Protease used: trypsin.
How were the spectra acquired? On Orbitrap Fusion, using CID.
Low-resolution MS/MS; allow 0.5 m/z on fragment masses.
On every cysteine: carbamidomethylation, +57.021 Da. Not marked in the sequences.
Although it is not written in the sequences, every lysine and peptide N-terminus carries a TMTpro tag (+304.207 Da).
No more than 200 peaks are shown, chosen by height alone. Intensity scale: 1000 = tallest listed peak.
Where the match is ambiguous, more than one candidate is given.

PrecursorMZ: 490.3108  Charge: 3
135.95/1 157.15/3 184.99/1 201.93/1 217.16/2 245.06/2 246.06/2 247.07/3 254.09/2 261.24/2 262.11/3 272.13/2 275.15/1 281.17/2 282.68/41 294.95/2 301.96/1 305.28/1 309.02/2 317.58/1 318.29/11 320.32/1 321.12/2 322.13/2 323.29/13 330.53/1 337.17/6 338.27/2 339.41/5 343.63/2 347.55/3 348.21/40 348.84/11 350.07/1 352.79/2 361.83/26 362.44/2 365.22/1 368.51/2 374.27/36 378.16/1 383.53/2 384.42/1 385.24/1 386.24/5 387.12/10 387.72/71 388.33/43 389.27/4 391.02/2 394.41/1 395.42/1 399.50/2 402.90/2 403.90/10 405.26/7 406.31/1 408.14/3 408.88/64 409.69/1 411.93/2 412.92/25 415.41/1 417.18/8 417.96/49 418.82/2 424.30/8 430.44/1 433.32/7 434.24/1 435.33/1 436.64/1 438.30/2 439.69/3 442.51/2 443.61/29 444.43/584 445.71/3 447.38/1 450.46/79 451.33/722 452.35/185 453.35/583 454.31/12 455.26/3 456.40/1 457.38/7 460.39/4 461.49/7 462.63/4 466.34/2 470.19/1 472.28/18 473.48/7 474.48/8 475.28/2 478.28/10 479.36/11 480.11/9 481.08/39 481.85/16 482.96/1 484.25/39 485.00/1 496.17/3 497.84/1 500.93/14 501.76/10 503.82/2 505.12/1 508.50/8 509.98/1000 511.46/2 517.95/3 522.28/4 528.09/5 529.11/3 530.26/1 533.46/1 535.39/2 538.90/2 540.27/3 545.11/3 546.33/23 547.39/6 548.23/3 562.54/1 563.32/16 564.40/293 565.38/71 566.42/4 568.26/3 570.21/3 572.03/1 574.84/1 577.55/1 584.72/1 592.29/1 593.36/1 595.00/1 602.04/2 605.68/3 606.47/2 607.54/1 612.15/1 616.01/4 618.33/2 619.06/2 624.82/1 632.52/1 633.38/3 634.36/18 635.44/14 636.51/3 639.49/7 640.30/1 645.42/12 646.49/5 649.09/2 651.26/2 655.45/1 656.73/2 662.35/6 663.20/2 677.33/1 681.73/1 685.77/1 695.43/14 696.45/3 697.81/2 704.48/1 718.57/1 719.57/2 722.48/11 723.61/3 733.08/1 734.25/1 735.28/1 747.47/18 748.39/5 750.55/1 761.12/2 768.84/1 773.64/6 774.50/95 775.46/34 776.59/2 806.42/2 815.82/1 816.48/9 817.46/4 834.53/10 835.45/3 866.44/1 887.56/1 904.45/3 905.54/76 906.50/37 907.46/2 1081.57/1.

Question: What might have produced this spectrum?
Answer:
1. ETVLSALK, very strong

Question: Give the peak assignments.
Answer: y2++ at 282.68, y4++ at 361.83, b4++ at 374.27, b5-H2O++ at 408.88, b5++ at 417.96, b6-H2O++ at 444.43, y1+ at 451.33, y1+ 13C at 452.35, b6++ at 453.35, b7++ at 509.98, y2-H2O+ at 546.33, y2-H2O+ 13C at 547.39, y2+ at 564.40, y2+ 13C at 565.38, b6+ at 905.54, b6+ 13C at 906.50

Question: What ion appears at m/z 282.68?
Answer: Ion y2++ is the peak at m/z 282.68: the last 2 residues (LK), charge 2+.

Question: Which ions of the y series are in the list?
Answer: y1, y2 and y4.

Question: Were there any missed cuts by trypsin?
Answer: No site was missed.